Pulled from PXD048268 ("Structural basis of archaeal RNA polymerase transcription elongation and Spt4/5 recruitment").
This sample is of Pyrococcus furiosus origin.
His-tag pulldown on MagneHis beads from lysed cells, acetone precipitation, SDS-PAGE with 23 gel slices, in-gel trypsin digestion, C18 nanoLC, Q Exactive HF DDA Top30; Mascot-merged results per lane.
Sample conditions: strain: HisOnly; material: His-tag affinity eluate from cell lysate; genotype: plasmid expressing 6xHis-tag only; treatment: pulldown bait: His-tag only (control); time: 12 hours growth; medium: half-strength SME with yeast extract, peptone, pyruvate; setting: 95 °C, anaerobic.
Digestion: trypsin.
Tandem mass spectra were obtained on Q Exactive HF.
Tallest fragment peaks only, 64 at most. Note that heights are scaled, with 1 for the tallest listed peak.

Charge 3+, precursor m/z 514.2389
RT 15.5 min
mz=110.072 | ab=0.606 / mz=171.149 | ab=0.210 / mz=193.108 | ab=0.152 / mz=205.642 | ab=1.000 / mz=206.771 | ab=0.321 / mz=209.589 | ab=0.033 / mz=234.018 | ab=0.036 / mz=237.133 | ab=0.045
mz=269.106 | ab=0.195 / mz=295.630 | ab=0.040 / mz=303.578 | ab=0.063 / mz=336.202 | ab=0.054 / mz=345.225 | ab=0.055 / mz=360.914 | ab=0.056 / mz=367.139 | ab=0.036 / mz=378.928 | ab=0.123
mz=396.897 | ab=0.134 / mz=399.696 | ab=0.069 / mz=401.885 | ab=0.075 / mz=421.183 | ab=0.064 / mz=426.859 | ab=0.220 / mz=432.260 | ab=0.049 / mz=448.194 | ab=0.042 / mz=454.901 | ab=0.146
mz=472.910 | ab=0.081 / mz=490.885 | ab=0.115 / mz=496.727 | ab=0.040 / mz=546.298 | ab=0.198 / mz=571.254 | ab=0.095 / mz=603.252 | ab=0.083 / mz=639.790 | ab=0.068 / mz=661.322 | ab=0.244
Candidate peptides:
#1 VVHMEM[Oxidation]HDNSIGR, probability 50%
#2 VVHM[Oxidation]EMHDNSIGR, probability 45%
Protein match: Peroxiredoxin (PFDSM3638_03585, A0A5C0XQA1); Protein positions: 133-145; Observed mass: 1539.695 Da
Peak identities under the best match:
110.072,Imm-H
171.149,a2
336.202,b3
345.225,y3
399.696,y7++
432.260,y4
448.194,y11+++
546.298,y5
571.254,y10-CH4SO++
603.252,y10++
661.322,y6